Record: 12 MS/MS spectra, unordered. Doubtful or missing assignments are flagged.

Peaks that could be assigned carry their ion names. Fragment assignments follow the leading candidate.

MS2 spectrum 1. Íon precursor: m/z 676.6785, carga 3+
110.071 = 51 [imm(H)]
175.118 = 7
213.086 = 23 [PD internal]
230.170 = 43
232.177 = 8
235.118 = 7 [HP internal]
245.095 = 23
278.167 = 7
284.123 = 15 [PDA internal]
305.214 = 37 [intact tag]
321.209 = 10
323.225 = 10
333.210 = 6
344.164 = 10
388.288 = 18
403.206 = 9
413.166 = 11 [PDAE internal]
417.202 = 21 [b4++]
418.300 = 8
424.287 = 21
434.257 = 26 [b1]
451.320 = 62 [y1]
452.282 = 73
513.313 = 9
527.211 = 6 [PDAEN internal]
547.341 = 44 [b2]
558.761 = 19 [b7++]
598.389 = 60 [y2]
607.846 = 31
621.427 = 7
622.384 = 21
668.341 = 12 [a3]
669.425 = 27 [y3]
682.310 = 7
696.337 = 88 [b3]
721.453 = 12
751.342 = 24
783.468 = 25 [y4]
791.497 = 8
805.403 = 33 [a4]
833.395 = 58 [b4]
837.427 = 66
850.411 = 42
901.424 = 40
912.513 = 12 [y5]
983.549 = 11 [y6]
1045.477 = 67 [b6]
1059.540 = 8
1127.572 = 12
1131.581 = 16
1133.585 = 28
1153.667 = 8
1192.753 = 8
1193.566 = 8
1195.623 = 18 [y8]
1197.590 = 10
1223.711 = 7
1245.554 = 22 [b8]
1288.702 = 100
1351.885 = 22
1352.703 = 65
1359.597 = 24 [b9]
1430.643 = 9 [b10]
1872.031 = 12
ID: [+304.2071]-ELC[+45.9877]HPDAENAFK[+304.2071] (confidence 0.90)
Protein match: Collectrin (Cltrn, Q9ESG4) | Residues: 15-26

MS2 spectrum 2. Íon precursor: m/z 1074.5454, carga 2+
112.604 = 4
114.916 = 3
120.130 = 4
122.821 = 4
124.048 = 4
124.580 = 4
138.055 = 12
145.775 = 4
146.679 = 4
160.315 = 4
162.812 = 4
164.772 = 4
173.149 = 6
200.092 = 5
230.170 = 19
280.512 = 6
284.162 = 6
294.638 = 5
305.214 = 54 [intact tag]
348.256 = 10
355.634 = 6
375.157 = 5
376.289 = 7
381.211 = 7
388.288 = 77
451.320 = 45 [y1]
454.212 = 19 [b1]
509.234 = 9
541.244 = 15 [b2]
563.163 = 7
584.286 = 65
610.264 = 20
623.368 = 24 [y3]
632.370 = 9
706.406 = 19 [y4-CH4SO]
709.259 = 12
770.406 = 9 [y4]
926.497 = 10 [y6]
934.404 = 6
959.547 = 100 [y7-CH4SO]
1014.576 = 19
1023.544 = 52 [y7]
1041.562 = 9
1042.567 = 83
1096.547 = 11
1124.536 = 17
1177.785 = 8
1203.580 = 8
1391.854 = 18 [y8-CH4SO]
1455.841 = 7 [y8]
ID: [+304.2071]-C[+45.9877]SC[+45.9877]K[+304.2071]PGVM[+15.9949]GDK[+304.2071] via the M+3 peak (confidence 0.85) / none of these (confidence 0.15)
Protein match: Laminin subunit gamma-1 (Lamc1, P02468) | Residues: 414-424

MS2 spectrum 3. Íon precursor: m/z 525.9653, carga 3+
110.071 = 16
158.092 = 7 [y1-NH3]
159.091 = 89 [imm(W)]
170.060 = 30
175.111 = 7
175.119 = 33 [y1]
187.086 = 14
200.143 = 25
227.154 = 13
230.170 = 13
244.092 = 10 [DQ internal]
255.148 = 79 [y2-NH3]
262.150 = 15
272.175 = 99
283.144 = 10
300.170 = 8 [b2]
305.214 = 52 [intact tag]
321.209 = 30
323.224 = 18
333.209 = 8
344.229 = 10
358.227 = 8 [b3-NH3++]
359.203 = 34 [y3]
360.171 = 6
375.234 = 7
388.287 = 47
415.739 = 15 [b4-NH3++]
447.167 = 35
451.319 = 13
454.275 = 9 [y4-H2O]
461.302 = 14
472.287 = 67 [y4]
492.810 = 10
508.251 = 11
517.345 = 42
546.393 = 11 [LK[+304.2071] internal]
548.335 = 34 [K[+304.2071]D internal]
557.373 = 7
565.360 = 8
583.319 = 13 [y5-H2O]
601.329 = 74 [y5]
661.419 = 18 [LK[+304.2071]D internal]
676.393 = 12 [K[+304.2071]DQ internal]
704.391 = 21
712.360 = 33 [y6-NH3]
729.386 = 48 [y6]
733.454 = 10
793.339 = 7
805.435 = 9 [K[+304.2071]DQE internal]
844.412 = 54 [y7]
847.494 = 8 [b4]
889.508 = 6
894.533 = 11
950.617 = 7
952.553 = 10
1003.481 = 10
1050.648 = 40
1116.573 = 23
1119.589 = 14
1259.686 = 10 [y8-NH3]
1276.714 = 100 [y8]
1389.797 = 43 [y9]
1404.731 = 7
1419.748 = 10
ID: WLK[+304.2071]DQELSPR (confidence 0.99)
PTMs: a TMTpro tag on K3 | Protein match: NADH dehydrogenase [ubiquinone] 1 beta subcomplex subunit 6 (Ndufb6, Q3UIU2) | Residues: 22-31

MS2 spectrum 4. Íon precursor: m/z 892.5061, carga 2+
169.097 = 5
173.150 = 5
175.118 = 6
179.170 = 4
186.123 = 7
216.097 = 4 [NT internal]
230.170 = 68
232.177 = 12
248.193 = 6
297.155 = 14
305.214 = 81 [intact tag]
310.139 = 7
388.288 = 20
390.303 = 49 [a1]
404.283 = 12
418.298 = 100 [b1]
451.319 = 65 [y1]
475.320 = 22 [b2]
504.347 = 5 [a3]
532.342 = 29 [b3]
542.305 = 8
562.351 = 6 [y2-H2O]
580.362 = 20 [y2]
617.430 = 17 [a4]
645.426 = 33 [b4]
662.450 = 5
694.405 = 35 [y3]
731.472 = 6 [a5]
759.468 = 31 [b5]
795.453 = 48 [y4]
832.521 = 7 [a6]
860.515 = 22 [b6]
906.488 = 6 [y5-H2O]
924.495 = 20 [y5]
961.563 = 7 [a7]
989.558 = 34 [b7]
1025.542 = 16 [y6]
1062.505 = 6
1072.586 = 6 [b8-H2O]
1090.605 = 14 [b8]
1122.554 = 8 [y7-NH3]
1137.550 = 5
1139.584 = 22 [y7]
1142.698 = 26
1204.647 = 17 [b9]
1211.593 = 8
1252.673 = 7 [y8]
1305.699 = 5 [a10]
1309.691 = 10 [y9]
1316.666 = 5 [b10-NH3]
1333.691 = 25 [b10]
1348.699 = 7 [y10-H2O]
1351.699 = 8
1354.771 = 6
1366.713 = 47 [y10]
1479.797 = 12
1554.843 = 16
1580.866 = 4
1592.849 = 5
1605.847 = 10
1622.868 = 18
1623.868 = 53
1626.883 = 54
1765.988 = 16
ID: [+304.2071]-IGGLNTETNEK[+304.2071] (confidence 0.99)
PTMs: a TMTpro tag on the N-terminus and a TMTpro tag on K11

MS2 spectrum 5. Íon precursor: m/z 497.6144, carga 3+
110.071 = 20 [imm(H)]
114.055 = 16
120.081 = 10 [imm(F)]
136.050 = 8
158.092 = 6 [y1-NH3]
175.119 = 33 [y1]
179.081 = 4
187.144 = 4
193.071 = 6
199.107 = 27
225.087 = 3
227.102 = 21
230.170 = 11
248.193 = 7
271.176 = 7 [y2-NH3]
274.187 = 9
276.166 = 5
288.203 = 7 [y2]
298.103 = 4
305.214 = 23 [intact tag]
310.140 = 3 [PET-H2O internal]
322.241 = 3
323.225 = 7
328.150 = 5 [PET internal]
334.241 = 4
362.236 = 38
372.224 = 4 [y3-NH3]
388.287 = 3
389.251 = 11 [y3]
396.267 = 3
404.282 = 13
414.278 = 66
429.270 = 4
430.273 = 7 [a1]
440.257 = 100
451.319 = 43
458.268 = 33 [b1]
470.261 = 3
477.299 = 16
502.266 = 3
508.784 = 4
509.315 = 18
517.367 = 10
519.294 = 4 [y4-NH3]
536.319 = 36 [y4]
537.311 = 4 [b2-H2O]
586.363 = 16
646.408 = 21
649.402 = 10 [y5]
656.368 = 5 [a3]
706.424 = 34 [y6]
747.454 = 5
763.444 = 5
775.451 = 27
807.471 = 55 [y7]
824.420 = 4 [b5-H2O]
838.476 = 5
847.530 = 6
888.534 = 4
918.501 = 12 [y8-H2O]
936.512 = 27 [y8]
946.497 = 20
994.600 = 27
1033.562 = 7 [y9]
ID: [+304.2071]-H[+15.9949]PETGLFTLR (confidence 0.90)
PTMs: a TMTpro tag on the N-terminus and oxidation on H1 | Protein match: Advanced glycosylation end product-specific receptor (Ager, Q62151) | Residues: 179-188

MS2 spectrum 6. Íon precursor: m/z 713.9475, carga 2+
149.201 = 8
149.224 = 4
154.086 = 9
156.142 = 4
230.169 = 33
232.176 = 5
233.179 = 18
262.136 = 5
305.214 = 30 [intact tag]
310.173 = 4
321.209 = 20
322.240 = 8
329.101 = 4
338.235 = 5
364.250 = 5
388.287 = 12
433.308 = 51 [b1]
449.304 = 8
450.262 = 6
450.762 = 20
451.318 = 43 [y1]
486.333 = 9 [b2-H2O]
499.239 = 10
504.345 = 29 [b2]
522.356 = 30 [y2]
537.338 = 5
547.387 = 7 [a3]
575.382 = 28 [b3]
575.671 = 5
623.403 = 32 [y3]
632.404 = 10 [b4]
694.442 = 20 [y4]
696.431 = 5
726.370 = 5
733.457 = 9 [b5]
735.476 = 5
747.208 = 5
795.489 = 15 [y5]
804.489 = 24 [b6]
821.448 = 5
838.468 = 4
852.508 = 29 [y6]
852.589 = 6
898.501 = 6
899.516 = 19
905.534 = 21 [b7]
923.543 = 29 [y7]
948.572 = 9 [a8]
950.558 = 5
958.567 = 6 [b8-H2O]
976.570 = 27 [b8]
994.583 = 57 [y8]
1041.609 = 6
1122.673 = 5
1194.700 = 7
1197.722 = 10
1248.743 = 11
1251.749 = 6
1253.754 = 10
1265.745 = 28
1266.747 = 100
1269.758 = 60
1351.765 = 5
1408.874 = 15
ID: [+304.2071]-KAAGTATAK[+304.2071] (confidence 0.75) / K[+304.2071]AAGTATAK[+304.2071] (confidence 0.20)
The peaks do not settle the modification site.
Protein match: Histone H1.4 (H1-4, P43274) | Residues: 140-148

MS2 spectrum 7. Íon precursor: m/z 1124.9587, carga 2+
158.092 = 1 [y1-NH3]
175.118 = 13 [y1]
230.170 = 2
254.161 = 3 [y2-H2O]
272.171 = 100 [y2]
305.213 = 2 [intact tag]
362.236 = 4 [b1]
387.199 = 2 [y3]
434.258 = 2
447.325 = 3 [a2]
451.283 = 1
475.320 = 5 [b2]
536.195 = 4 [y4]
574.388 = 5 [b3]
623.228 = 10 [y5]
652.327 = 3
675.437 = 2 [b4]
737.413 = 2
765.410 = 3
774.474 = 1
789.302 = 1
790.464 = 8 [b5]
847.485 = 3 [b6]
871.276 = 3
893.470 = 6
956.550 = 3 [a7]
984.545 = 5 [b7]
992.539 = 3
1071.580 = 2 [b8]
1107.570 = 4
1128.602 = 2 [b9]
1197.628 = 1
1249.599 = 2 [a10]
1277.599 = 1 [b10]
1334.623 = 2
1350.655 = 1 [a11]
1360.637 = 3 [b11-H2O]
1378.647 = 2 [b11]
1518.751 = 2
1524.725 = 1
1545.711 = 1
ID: [+304.2071]-GIVTDGHSGC[+45.9877]TPC[+45.9877]SC[+45.9877]DPR via the M+2 peak (confidence 0.90)
Protein match: Agrin (Agrn, A2ASQ1) | Residues: 730-747

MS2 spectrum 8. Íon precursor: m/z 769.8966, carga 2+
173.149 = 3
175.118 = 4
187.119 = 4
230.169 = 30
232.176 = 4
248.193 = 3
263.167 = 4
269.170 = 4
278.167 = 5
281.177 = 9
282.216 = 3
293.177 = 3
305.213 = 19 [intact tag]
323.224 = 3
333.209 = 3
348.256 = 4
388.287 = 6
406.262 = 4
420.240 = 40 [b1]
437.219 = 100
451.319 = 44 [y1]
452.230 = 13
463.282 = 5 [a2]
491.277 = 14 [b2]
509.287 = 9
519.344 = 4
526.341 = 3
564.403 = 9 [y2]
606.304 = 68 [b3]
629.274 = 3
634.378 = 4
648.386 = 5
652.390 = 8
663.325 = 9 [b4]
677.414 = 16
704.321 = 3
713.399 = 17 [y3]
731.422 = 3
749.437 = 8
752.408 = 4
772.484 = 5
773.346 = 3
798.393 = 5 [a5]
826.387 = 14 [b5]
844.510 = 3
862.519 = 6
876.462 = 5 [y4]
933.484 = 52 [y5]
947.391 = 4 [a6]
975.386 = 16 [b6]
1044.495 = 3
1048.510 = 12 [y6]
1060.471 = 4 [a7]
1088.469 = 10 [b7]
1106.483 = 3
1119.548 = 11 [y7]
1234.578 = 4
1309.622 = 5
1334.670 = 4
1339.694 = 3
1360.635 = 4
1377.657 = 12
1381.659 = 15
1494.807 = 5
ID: [+304.2071]-DAN[+0.9840]GYC[+45.9877]IK[+304.2071] (confidence 0.90)
Protein match: Long-chain fatty acid transport protein 2 (Slc27a2, O35488) | Residues: 409-416

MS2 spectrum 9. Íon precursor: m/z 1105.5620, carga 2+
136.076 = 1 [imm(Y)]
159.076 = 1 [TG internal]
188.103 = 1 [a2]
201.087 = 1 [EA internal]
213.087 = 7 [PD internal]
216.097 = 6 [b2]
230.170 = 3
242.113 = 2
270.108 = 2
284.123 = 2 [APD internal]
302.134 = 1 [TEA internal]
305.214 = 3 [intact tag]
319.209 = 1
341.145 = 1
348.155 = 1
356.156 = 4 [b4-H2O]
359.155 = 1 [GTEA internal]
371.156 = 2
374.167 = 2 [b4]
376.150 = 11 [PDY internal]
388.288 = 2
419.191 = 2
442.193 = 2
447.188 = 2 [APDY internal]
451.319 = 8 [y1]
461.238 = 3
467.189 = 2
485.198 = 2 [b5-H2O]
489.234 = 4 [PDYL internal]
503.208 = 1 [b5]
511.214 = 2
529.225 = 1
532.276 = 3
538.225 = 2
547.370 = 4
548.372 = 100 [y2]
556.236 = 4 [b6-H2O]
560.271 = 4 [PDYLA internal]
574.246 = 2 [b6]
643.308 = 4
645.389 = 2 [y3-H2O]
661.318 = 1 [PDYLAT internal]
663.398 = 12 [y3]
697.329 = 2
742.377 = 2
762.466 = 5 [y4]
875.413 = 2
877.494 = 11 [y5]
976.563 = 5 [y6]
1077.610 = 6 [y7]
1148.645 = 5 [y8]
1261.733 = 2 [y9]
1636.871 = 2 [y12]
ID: NTGTEAPDYLATVDVDPK[+304.2071] (confidence 0.99)
PTMs: a TMTpro tag on K18

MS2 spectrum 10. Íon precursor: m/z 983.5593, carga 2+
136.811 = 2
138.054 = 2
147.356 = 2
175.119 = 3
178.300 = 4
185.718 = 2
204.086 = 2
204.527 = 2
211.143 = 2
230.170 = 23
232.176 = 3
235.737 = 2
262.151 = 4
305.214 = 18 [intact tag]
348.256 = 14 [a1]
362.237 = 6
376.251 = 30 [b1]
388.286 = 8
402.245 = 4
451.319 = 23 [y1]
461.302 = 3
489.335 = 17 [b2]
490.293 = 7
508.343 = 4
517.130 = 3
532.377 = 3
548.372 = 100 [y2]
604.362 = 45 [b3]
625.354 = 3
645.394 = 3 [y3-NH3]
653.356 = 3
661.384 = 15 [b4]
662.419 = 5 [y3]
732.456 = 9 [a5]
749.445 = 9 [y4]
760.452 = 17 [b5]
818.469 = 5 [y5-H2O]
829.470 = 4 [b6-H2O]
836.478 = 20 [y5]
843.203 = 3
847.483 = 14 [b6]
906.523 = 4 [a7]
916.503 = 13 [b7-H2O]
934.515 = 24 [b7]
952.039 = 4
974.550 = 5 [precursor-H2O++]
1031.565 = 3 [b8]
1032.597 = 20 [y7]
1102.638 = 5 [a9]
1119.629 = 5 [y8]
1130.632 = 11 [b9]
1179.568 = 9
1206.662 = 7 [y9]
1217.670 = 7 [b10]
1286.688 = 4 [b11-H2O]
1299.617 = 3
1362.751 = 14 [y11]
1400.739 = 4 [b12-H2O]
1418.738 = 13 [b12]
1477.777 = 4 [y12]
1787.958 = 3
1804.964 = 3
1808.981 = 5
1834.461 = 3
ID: [+304.2071]-ALN[+0.9840]GVSSPVSSNPK[+304.2071] (confidence 0.99)
PTMs: a TMTpro tag on the N-terminus, deamidation on N3 and a TMTpro tag on K14 | Protein match: Protein phosphatase 1 regulatory subunit 12C (Ppp1r12c, Q3UMT1) | Residues: 397-410

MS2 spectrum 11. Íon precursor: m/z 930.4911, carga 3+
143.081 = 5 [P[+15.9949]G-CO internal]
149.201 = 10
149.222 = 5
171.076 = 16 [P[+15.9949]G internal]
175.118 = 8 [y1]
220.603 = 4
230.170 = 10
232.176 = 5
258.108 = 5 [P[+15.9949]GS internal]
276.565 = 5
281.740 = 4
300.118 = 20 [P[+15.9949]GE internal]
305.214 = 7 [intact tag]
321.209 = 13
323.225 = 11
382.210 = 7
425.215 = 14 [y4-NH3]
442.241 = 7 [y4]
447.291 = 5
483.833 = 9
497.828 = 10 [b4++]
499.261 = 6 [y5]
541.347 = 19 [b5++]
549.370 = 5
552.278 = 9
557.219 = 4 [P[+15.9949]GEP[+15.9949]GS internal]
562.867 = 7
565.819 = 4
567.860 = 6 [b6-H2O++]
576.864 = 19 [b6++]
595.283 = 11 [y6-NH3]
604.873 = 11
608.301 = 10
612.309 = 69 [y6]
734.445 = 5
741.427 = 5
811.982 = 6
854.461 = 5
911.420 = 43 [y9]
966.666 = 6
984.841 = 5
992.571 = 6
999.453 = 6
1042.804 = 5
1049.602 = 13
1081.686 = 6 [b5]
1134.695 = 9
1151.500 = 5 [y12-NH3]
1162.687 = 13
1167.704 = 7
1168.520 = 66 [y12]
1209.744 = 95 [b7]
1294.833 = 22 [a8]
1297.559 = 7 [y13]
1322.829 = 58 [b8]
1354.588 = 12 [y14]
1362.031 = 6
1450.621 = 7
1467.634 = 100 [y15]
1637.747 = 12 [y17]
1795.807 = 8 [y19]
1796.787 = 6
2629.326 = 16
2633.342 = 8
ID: [+304.2071]-GK[+304.2071]TVSAGIP[+15.9949]GEP[+15.9949]GSP[+15.9949]GEP[+15.9949]GPP[+15.9949]GR (confidence 0.70) / none of these (confidence 0.30)

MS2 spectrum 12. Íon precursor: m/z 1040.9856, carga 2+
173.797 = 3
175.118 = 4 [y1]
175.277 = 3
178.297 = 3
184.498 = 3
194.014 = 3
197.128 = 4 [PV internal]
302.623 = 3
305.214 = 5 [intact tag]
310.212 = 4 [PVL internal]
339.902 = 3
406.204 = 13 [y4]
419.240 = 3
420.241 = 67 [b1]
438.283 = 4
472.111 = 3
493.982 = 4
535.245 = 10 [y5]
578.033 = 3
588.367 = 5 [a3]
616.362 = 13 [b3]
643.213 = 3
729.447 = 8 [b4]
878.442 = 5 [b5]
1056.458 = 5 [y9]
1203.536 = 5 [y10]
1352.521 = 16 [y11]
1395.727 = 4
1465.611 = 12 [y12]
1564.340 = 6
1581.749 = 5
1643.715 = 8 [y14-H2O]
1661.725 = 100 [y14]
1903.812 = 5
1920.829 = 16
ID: [+304.2071]-DPVLC[+45.9877]FTQYEESSGR (confidence 0.90)
Protein match: Properdin (Cfp, P11680) | Residues: 24-38

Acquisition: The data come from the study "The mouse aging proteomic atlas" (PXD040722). This sample is of Mus musculus origin. Digestion enzyme: trypsin. Mass spectrometer: Orbitrap Fusion Lumos.